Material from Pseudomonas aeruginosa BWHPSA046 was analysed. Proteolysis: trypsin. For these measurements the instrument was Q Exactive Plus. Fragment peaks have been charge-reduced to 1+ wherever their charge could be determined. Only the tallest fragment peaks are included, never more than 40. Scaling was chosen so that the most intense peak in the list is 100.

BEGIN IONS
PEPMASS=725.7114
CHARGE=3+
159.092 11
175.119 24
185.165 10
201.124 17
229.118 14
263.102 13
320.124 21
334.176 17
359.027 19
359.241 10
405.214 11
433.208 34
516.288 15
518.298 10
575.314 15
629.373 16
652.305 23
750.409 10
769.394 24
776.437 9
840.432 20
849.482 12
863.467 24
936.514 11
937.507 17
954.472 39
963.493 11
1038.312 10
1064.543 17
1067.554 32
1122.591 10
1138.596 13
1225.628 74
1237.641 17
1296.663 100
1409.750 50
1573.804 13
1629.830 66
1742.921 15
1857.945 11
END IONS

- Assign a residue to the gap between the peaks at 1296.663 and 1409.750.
  The gap equals 113.087 and corresponds to leucine or isoleucine (L/I), which has a residue mass of 113.084.

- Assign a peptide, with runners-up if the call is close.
  LGFDLGYIASALNAH[Carbamidomethyl]TDIAR (0.90)

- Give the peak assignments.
  175.119 y1
359.241 y3
575.314 y5
769.394 y6
840.432 y7
954.472 y8
1067.554 y9
1138.596 y10
1225.628 y11
1296.663 y12
1409.750 y13
1629.830 y15
1742.921 y16
1857.945 y17
433.208 b4
405.214 a4
201.124 DL-CO internal
229.118 DL internal
263.102 FD internal
320.124 GFD internal
334.176 LGY internal

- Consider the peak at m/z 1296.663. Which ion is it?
  m/z 1296.663 = y12; the last 12 residues (ASALNAHTDIAR), charge 1+.

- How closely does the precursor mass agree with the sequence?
  Since the calculated m/z is 725.7113, the error works out to +0.2 ppm.

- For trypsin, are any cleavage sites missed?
  Zero.